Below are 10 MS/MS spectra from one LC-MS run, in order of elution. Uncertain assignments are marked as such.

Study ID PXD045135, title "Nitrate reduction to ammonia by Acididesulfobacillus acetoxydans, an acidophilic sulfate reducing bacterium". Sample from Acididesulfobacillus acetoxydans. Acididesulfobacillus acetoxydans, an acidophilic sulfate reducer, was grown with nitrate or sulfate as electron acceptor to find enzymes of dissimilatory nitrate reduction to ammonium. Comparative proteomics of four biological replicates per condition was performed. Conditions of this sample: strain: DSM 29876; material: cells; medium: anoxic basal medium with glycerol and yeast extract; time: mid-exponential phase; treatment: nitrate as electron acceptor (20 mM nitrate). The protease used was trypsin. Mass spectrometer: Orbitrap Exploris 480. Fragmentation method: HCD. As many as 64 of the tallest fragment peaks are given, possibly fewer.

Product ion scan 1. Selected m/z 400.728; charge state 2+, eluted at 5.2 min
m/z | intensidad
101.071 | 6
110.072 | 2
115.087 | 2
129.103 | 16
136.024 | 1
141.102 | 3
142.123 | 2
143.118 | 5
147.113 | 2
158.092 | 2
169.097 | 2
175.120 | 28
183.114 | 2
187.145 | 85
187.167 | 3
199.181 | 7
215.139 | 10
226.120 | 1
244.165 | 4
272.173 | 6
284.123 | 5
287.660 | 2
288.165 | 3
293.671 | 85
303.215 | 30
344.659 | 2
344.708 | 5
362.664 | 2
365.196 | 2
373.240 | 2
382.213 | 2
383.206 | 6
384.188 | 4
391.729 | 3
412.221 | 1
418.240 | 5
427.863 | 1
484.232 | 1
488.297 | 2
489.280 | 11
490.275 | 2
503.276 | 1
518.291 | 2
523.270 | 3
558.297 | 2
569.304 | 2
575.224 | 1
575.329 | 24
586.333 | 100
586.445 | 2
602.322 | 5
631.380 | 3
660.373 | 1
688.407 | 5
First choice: no peptide assigned
Measured neutral mass: 799.441 Da

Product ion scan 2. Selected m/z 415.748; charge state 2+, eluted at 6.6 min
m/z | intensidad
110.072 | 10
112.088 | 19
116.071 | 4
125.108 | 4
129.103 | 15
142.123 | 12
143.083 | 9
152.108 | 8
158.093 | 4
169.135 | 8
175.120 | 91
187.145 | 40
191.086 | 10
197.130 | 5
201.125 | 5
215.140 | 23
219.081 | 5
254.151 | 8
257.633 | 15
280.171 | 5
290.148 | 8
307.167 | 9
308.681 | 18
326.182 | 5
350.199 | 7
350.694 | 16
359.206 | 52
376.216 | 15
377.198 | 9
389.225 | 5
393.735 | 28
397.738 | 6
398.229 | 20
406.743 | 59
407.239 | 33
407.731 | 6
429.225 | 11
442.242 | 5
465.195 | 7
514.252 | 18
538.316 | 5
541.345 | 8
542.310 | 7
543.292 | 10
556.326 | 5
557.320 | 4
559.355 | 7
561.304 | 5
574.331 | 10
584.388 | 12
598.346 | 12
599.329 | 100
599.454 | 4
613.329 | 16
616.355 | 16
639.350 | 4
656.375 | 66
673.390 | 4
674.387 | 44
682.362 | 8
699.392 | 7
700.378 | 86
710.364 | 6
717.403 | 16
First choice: LTGLRDR (favoured)
Measured neutral mass: 829.481 Da
Ion assignments: 112.088: imm R-NH3 | 158.093: y1-NH3 | 175.120: y1 | 187.145: a2 | 197.130: b2-H2O | 215.140: b2 | 254.151: b3-H2O | 280.171: y4++ | 290.148: y2 | 308.681: y5++ | 350.199: y6-H2O++ | 350.694: y6-NH3++ | 359.206: y6++ | 406.743: precursor-H2O++ | 407.239: precursor-NH3++ | 429.225: y3-NH3 | 442.242: GLRD internal | 541.345: b5 | 542.310: y4-NH3 | 598.346: y5-H2O | 599.329: y5-NH3 | 616.355: y5 | 639.350: b6-NH3 | 656.375: b6 | 699.392: y6-H2O | 700.378: y6-NH3 | 717.403: y6

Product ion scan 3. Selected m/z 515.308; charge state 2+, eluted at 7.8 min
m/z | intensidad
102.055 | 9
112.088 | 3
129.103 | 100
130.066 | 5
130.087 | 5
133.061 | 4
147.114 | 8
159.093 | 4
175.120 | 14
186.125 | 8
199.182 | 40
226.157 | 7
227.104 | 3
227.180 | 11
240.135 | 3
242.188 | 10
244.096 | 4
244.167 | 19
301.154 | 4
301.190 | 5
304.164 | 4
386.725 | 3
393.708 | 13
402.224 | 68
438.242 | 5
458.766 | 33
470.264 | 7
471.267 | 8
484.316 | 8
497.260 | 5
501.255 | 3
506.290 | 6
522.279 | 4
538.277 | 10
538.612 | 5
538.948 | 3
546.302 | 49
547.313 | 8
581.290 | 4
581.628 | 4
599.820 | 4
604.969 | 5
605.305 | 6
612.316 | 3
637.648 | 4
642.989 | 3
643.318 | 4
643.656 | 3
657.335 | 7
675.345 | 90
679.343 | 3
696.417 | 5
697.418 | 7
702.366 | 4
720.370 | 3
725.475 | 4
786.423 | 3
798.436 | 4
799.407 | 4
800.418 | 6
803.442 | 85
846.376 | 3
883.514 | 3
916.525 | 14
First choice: ILKESGLNR (probable)
Mods: none | Monoisotopic mass: 1028.5978 Da | Bonds covered: 5 of 8 | Measured neutral mass: 1028.601 Da
Ion assignments: 102.055: imm E | 112.088: imm R-NH3 | 175.120: y1 | 199.182: a2 | 227.180: b2 | 242.188: LK internal | 393.708: y7-NH3++ | 402.224: y7++ | 458.766: y8++ | 484.316: b4 | 546.302: y5 | 657.335: y6-H2O | 675.345: y6 | 803.442: y7 | 916.525: y8

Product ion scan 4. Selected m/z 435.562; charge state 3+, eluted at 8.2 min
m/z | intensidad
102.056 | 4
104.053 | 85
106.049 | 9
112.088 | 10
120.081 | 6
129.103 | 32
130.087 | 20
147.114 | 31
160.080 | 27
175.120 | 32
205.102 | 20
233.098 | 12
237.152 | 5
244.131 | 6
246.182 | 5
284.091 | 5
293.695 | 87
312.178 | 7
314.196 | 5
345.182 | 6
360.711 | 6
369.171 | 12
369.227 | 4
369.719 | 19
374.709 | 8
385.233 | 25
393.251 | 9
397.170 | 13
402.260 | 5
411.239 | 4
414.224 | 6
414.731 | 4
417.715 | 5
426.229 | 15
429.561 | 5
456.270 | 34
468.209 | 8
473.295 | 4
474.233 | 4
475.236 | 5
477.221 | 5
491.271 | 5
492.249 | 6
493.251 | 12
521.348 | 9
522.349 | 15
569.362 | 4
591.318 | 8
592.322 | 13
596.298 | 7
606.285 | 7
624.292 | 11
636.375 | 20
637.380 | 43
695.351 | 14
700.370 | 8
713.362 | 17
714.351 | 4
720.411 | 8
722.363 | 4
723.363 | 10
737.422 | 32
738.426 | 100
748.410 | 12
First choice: ITDFQGNPREK (uncertain)
Measured neutral mass: 1303.664 Da
Ion assignments: 102.056: imm E | 112.088: imm R-NH3 | 120.081: imm F | 129.103: y1-H2O | 130.087: y1-NH3 | 147.114: y1 | 429.561: precursor-H2O+++ | 596.298: y10++ | 700.370: y6
Another precursor seems to contribute: MTDKFVK [z=2] - 233.098: b2 | 246.182: y2 | 393.251: y3 | 521.348: y4 | 636.375: y5 | 737.422: y6

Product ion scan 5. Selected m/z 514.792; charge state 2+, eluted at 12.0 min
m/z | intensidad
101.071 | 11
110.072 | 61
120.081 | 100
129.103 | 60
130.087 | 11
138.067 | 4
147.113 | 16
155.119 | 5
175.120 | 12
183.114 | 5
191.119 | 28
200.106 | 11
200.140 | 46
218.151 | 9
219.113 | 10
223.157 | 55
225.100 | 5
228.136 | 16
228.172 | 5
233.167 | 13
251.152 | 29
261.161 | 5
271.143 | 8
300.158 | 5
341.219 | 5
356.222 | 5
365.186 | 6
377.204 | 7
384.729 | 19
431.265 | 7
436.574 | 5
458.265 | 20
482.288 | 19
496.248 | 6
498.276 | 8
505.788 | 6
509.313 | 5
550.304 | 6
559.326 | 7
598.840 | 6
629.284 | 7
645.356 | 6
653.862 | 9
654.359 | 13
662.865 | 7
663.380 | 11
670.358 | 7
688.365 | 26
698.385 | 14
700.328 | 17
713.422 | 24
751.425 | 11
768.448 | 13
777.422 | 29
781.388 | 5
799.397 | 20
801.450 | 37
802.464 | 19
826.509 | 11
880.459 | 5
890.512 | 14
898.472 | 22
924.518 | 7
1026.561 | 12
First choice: NLIEQGQVK (probable)
Mods: none | Monoisotopic mass: 1027.5662 Da | Bonds covered: 5 of 8 | Measured neutral mass: 1027.569 Da
Ion assignments: 101.071: imm Q | 129.103: y1-H2O | 130.087: y1-NH3 | 147.113: y1 | 200.140: a2 | 228.136: b2 | 228.172: y2-H2O | 341.219: b3 | 431.265: y4 | 505.788: precursor-H2O++ | 559.326: y5 | 670.358: y6-H2O | 688.365: y6 | 801.450: y7
Another precursor seems to contribute: FAQAVKVVADHTEK [z=3] - 219.113: b2 | 377.204: y3 | 700.328: y6 | 799.397: y7 | 898.472: y8 | 1026.561: y9

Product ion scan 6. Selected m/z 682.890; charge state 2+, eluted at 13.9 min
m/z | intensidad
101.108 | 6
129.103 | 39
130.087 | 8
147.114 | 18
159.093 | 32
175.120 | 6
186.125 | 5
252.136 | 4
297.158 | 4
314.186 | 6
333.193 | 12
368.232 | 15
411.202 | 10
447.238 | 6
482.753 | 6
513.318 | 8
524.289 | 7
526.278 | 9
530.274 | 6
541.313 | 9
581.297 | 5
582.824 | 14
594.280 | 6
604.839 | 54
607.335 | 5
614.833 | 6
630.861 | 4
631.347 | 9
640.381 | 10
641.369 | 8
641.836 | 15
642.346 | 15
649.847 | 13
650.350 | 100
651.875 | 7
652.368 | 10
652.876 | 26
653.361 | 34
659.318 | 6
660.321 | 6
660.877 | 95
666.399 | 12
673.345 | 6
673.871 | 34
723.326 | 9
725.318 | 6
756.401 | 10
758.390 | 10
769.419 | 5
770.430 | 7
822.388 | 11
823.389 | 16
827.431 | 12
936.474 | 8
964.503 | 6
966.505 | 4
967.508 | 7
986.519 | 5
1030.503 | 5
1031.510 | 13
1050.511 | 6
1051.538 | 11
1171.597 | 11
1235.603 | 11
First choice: no reliable match
Measured neutral mass: 1363.765 Da
Part of the spectrum fits: KGQNIVEM(ox)NWK [z=2] - 147.114: y1 | 186.125: b2 | 333.193: y2 | 447.238: y3 | 541.313: b5 | 640.381: b6 | 769.419: b7 | 1030.503: b9

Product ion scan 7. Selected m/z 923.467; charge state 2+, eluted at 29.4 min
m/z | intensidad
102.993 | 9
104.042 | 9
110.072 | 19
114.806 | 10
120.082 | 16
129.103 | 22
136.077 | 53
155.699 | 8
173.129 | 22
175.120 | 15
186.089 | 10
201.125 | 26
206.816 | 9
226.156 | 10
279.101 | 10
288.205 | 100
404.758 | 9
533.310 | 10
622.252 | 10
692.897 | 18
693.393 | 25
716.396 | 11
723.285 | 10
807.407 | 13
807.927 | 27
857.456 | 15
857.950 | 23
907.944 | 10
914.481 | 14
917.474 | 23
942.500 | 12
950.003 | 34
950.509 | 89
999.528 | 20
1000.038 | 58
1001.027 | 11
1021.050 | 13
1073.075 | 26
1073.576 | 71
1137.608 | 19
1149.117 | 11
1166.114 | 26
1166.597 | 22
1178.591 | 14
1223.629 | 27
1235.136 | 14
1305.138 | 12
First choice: unknown
Measured neutral mass: 1844.919 Da

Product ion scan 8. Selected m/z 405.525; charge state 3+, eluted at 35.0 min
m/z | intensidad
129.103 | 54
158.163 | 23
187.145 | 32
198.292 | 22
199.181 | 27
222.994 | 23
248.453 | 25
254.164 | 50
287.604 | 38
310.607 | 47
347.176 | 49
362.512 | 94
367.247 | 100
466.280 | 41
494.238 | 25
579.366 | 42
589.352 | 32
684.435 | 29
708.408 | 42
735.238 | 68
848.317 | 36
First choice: unknown
Measured neutral mass: 1213.553 Da

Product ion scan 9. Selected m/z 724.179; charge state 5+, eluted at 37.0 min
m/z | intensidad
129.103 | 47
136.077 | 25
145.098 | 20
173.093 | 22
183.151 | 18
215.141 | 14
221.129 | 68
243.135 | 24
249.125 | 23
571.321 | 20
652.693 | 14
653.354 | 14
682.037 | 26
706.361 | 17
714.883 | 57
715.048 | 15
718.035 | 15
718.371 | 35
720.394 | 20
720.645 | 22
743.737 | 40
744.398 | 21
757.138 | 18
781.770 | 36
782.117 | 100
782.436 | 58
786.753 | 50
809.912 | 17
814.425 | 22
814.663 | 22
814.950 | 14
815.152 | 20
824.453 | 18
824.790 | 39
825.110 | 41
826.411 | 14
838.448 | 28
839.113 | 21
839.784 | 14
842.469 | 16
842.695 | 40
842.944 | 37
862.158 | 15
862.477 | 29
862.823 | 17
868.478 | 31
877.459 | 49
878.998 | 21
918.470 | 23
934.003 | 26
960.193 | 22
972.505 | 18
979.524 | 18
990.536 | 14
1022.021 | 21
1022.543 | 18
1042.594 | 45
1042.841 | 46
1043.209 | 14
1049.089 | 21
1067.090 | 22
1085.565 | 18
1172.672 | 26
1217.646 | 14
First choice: no reliable match
Measured neutral mass: 3615.859 Da

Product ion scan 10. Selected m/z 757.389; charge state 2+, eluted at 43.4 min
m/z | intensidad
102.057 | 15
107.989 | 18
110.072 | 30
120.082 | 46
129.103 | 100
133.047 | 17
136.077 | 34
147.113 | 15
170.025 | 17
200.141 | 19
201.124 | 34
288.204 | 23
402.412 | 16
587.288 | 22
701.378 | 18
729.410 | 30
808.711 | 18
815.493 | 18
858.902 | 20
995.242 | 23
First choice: no reliable match
Measured neutral mass: 1512.763 Da